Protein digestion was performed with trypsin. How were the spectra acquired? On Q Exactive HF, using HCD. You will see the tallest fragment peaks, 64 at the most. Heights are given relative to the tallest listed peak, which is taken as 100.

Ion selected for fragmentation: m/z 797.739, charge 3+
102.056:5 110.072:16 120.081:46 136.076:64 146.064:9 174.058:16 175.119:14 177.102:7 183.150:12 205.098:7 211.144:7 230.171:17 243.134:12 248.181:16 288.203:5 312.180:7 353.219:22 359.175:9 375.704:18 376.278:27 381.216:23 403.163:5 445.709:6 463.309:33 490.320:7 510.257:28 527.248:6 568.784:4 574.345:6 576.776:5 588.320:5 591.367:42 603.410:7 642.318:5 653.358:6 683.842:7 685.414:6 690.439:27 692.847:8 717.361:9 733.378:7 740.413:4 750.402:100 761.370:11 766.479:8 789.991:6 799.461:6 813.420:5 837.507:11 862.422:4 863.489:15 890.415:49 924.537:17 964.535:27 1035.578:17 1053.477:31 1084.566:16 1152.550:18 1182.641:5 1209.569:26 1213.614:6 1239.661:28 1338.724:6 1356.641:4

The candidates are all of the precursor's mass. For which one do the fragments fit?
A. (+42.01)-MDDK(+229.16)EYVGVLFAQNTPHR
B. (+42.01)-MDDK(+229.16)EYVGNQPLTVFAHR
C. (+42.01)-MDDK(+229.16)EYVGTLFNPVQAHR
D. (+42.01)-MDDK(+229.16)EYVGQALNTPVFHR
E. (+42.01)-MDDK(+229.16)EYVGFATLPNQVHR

Answer E: (+42.01)-MDDK(+229.16)EYVGFATLPNQVHR. Match counts for b and y ions: 14 for A, 14 for B, 14 for C, 14 for D and 21 for E.

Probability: 99%
Peaks accounted for:
102.056 → imm. E
110.072 → imm. H
120.081 → imm. F
136.076 → imm. Y
146.064 → a1+
174.058 → b1+
175.119 → y1+
177.102 → GF-CO internal
183.150 → LP-CO internal
205.098 → GF internal
211.144 → LP internal
230.171 → whole tag
312.180 → y2+
375.704 → y6++
445.709 → b5++
527.248 → b6++
576.776 → b7++
588.320 → DDK(+229.16) internal
653.358 → y5+
717.361 → DDK(+229.16)E internal
733.378 → y6-NH3+
750.402 → y6+
761.370 → b4+
862.422 → a5+
863.489 → y7+
890.415 → b5+
964.535 → y8+
1035.578 → y9+
1053.477 → b6+
1152.550 → b7+
1182.641 → y10+
1209.569 → b8+
1239.661 → y11+
1338.724 → y12+
1356.641 → b9+